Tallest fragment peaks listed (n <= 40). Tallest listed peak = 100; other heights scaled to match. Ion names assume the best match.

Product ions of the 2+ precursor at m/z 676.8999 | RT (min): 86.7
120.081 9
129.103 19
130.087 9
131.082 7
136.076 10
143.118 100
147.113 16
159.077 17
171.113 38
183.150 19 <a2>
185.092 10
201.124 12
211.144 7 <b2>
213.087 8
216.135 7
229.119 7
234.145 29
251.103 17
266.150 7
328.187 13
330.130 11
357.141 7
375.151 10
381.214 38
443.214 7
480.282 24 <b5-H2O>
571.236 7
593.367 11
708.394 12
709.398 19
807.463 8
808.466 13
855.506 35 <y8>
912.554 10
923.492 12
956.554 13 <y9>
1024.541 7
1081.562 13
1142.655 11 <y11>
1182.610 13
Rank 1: LPSVTPAQIVTAR (90%)
Modifications: none; Molecular formula: C60H105N17O18; Calculated mass: 1351.7823 Da; Precursor mass error: +2.1 ppm; Bond coverage: 3 of 12; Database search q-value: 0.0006
Looks chimeric with: AVTGTDVDIVFSK, charge 2, m/z 676.36; its peaks: y1 147.113, b2 171.113, y2 234.145, y3 381.214, y5 593.367, y6 708.394, y7 807.463

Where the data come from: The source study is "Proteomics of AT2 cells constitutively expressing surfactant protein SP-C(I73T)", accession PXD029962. Organism(s): Mus musculus. Recorded for this sample: strain: C57BL/6J; material: isolated lung alveolar type 2 cells; genotype: wild type (WT/CreERT). The sample was digested using trypsin. Spectra were recorded on Q Exactive HF using HCD fragmentation.